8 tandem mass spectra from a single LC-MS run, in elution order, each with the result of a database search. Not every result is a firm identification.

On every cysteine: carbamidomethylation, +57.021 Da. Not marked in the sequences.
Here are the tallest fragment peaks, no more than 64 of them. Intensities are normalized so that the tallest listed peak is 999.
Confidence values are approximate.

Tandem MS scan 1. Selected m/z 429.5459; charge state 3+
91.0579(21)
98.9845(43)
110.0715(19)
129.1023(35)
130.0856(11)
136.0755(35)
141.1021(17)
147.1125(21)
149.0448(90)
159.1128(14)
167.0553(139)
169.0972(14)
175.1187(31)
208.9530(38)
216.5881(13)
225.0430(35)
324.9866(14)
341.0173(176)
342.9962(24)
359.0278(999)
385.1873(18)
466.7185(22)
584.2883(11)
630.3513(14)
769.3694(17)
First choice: APSVYGGAGGHGTR, strong
Mods: none
Intensity explained: 10%
Bond coverage: 5 of 13
Residues the ladder does not order: A1-P2, S3-V4, G6-A8, G9-T13
What each peak is: [(136.08, "imm(Y)"), (175.12, "y(1)"), (466.72, "y(10)^2+"), (110.07, "imm(H)"), (385.19, "y(9)^2+"), (769.37, "y(9)"), (141.10, "a(2)"), (169.10, "b(2)"), (584.29, "y(6)")]

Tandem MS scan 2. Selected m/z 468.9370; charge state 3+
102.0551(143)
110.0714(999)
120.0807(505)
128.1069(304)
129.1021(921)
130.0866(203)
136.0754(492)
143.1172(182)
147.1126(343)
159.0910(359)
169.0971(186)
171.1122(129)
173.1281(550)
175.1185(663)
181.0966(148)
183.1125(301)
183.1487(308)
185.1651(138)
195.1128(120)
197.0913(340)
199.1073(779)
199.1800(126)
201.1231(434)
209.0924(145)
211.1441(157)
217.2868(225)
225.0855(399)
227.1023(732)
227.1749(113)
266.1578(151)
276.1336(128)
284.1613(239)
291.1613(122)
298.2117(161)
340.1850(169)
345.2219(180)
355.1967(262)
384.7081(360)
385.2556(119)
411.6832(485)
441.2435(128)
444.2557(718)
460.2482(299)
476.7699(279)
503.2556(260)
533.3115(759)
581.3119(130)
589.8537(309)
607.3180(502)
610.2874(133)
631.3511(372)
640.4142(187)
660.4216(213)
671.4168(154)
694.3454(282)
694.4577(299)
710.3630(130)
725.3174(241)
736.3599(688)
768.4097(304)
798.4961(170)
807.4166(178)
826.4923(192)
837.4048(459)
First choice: [+26.0157]-EAILAIHKEAQR, moderate
What each peak is: [(110.07, "imm(H)"), (199.11, "a(2)"), (533.31, "y(9)^2+"), (227.10, "b(2)"), (175.12, "y(1)"), (631.35, "y(5)"), (384.71, "y(6)^2+"), (589.85, "y(10)^2+"), (768.41, "y(6)"), (476.77, "y(8)^2+"), (503.26, "y(4)"), (340.19, "b(3)"), (298.21, "AIL internal"), (209.09, "b(2)-H2O"), (102.06, "imm(E)")]

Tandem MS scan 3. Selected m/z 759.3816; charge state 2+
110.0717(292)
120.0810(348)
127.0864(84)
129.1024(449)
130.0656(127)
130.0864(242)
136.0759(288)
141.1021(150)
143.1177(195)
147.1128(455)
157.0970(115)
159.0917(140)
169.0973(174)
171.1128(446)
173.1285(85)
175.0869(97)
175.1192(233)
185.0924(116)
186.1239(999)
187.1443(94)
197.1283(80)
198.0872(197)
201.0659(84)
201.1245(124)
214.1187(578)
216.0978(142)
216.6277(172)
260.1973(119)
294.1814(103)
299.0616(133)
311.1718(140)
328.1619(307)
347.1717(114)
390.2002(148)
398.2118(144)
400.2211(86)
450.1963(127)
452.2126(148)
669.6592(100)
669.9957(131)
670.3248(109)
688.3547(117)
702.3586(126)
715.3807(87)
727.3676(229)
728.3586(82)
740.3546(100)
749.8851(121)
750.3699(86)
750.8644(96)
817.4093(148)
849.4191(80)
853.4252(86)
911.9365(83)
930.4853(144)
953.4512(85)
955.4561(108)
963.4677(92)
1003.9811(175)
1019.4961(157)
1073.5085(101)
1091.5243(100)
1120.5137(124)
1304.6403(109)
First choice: NVNVQNFHISW[+31.9898]K, strong
Mods: dioxidation on W11
Intensity explained: 45%
Bond coverage: 9 of 11
Residues the ladder does not order: N1-V2, S10-W11
What each peak is: [(186.12, "a(2)"), (214.12, "b(2)"), (147.11, "y(1)"), (129.10, "y(1)-H2O"), (120.08, "imm(F)"), (328.16, "b(3)"), (110.07, "imm(H)"), (130.09, "y(1)-NH3"), (452.21, "y(3)"), (159.09, "imm(W)"), (702.36, "y(5)"), (347.17, "y(2)-H2O"), (1304.64, "y(10)"), (1073.51, "y(8)-H2O"), (1091.52, "y(8)"), (750.86, "precursor-NH3^2+"), (963.47, "y(7)"), (750.37, "precursor-H2O^2+"), (953.45, "b(8)"), (849.42, "y(6)")]

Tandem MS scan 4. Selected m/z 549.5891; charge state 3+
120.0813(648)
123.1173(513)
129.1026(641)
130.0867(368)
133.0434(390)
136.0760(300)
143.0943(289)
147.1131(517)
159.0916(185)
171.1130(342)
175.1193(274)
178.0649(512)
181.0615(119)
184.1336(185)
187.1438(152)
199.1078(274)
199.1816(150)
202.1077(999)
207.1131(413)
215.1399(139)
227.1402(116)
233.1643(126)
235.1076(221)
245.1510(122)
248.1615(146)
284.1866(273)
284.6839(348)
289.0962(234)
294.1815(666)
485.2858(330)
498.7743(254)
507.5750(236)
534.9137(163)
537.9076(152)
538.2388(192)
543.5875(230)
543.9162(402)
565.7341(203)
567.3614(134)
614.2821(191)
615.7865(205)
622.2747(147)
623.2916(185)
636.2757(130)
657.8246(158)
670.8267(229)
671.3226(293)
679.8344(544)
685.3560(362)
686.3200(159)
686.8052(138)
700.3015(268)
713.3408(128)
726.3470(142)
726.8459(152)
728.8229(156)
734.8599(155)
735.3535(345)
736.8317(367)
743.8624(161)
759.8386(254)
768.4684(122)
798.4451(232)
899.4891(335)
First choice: CQLEINFNTLQTK plus a calcium ion in place of two protons (+37.947 Da), site not determined, strong
What each peak is: [(120.08, "imm(F)"), (129.10, "y(1)-H2O"), (679.83, "y(11)^2+"), (147.11, "y(1)"), (543.92, "precursor-NH3^3+"), (133.04, "a(1)"), (130.09, "y(1)-NH3"), (735.35, "y(12)-NH3^2+"), (671.32, "y(11)-NH3^2+"), (289.10, "b(2)"), (543.59, "precursor-H2O^3+"), (670.83, "y(11)-H2O^2+"), (614.28, "y(10)-H2O^2+"), (623.29, "y(10)^2+"), (743.86, "y(12)^2+"), (734.86, "y(12)-H2O^2+"), (248.16, "y(2)")]

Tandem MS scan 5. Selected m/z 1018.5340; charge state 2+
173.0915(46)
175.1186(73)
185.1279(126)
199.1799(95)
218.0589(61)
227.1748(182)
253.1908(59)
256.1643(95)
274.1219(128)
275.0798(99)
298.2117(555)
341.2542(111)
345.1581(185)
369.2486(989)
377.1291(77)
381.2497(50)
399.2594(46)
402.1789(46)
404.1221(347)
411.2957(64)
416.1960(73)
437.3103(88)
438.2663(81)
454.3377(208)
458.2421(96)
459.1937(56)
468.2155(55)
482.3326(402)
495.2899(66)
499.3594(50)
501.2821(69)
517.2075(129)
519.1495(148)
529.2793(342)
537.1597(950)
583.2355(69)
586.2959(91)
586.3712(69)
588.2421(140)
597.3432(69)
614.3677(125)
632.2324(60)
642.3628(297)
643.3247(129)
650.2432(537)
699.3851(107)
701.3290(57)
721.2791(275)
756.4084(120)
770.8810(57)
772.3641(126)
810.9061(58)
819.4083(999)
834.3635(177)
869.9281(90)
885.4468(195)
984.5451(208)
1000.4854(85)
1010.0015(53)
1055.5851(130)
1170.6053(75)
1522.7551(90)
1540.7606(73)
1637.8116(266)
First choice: ILATPP[+15.9949]QEDAPSVDIANIR, moderate
What each peak is: [(819.41, "y(15)^2+"), (298.21, "b(3)"), (1637.81, "y(15)"), (984.55, "y(9)"), (227.17, "b(2)"), (1055.59, "y(10)"), (199.18, "a(2)"), (869.93, "y(16)^2+"), (1522.76, "y(14)-H2O"), (1170.61, "y(11)"), (175.12, "y(1)"), (1540.76, "y(14)"), (586.37, "y(5)"), (583.24, "PP[+15.9949]QED internal"), (770.88, "y(14)^2+"), (381.25, "b(4)-H2O"), (399.26, "b(4)")]

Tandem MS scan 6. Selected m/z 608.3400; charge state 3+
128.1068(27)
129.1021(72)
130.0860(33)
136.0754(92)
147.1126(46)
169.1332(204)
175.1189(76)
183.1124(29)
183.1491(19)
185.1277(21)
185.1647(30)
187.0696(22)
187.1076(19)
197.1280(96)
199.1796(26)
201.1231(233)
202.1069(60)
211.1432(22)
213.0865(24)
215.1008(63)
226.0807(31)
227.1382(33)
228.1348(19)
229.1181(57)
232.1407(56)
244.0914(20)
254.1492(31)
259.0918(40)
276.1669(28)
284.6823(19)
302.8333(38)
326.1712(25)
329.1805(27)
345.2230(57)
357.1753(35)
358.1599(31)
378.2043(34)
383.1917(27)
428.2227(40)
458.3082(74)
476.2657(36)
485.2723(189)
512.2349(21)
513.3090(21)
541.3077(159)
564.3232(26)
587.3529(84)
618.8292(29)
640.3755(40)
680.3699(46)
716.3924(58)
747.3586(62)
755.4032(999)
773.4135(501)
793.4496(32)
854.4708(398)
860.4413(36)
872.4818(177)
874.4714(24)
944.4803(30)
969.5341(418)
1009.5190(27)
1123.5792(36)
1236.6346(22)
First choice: [+42.0106]-RTGAIVDVPVGEELLGR, moderate
What each peak is: [(755.40, "b(7)"), (773.41, "y(7)"), (969.53, "y(9)"), (854.47, "b(8)"), (169.13, "VP-CO internal"), (485.27, "y(9)^2+"), (872.48, "y(8)"), (541.31, "b(5)"), (197.13, "VP internal"), (587.35, "y(5)"), (175.12, "y(1)"), (458.31, "y(4)"), (215.10, "VD internal"), (716.39, "y(6)"), (345.22, "y(3)"), (232.14, "y(2)"), (259.09, "EE internal"), (640.38, "b(6)"), (428.22, "b(4)"), (476.27, "b(9)^2+"), (378.20, "b(7)^2+"), (254.15, "PVG internal"), (618.83, "b(12)^2+"), (383.19, "PVGE internal"), (187.07, "GE internal"), (185.13, "AI internal"), (512.23, "PVGEE internal"), (187.11, "VD-CO internal")]

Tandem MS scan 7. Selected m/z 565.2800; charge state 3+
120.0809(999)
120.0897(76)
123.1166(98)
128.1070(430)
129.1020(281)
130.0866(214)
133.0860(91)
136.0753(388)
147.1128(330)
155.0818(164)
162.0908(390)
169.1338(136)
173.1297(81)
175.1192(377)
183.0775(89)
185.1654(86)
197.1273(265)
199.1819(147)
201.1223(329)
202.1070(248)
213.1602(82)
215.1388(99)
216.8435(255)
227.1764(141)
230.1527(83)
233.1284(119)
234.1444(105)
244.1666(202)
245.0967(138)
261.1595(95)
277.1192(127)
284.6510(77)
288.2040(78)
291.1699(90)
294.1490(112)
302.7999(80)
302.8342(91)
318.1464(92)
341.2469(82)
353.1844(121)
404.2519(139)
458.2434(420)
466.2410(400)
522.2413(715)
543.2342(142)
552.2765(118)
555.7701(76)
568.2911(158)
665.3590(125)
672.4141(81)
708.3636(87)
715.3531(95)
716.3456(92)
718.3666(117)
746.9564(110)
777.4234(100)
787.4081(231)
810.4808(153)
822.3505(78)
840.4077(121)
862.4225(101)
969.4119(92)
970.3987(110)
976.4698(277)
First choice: [+42.0106]-FAGLHFFNPVPMM[+15.9949]K, moderate or [+42.0106]-FAGLHFFNPVPM[+15.9949]MK, very weak
The fragments leave the site open.
What each peak is (first sequence): [(120.08, "imm(F)"), (522.24, "y(4)"), (458.24, "y(4)-CH4SO"), (162.09, "a(1)"), (147.11, "y(1)"), (129.10, "y(1)-H2O"), (976.47, "b(8)"), (130.09, "y(1)-NH3"), (568.29, "b(5)"), (277.12, "y(2)-NH3"), (233.13, "a(2)"), (718.37, "y(6)"), (294.15, "y(2)"), (862.42, "b(7)"), (715.35, "b(6)"), (318.15, "b(3)"), (230.15, "y(2)-CH4SO"), (284.65, "b(5)^2+")]

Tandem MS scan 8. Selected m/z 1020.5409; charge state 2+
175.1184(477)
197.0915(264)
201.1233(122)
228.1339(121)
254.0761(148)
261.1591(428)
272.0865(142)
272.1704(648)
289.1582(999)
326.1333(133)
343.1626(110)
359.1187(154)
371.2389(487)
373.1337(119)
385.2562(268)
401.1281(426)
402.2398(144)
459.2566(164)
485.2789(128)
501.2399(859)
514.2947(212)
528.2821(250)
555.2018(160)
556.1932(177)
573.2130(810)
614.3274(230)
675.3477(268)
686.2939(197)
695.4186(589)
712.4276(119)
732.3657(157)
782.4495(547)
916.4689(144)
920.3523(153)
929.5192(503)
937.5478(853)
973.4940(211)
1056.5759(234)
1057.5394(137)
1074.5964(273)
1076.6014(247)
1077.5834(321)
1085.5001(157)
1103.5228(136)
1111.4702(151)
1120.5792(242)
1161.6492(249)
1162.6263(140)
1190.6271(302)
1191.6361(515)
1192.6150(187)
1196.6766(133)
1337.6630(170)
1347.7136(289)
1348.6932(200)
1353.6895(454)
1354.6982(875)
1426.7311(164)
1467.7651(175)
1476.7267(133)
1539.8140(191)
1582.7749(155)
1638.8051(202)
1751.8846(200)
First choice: [+26.0157]-VYIGSFWSHPLLIPDNR, moderate
What each peak is: [(289.16, "b(2)"), (501.24, "y(4)"), (937.55, "y(8)"), (175.12, "y(1)"), (261.16, "a(2)"), (1347.71, "y(11)"), (1074.60, "y(9)"), (675.35, "b(6)-H2O"), (528.28, "b(5)-H2O"), (1161.65, "y(10)"), (1056.58, "y(9)-H2O"), (614.33, "y(5)"), (1751.88, "b(15)"), (1539.81, "b(13)"), (459.26, "b(4)"), (1426.73, "b(12)"), (1085.50, "b(9)-H2O"), (402.24, "b(3)"), (1103.52, "b(9)")]

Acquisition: The specimen is from Mus musculus. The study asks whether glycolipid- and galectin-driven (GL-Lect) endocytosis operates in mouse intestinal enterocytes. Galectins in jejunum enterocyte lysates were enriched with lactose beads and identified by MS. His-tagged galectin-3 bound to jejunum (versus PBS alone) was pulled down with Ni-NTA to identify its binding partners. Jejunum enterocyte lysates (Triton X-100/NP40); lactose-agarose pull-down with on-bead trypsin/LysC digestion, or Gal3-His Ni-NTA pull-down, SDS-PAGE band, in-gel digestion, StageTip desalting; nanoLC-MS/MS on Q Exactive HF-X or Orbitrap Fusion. Sample conditions: strain: C57BL/6; material: jejunum enterocytes. The digesting enzyme was trypsin. Peptide fragmentation: HCD.